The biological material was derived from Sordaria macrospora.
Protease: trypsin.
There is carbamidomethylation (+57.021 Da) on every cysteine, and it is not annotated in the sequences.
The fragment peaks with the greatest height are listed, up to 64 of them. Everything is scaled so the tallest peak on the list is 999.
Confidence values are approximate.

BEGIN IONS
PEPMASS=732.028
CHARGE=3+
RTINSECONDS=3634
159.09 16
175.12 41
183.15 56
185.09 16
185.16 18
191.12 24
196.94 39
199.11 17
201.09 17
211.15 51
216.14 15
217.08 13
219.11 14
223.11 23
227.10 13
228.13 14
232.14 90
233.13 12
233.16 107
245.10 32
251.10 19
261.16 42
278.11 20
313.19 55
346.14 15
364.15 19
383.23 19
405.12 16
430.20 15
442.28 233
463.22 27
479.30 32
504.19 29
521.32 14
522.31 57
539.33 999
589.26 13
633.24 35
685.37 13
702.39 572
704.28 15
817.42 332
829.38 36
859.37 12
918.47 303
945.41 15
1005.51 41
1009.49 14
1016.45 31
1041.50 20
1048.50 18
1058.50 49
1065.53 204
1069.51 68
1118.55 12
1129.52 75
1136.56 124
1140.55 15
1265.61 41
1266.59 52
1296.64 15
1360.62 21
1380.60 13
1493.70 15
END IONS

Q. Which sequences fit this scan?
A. IPSKPM(+15.99)CVEAFTDYPPLGR
Certainty: confident, 98%
Close rivals: -

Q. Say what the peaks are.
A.
175.12 y1
183.15 a2
185.09 int. PS
191.12 int. AF-CO
201.09 int. EA
211.15 b2
216.14 int. SK
217.08 int. TD
219.11 int. AF
232.14 y2
245.10 int. PM(+15.99)
313.19 int. PSK
346.14 int. FTD-H2O
364.15 int. FTD
405.12 int. PM(+15.99)C
442.28 y4
504.19 int. PM(+15.99)CV
522.31 y5-NH3
539.33 y5
633.24 int. PM(+15.99)CVE
685.37 y6-NH3
702.39 y6
817.42 y7
918.47 y8
1048.50 y9-NH3
1058.50 b9
1065.53 y9
1118.55 y10-H2O
1136.56 y10
1265.61 y11
1360.62 b12-NH3

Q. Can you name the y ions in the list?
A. y1, y2, y4, y5, y6, y7, y8, y9, y10 and y11.

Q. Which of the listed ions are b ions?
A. b2 and b9.

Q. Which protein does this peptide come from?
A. Elongation factor 1-alpha (TEF, Q09069), residues 404 to 422.

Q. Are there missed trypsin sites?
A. None.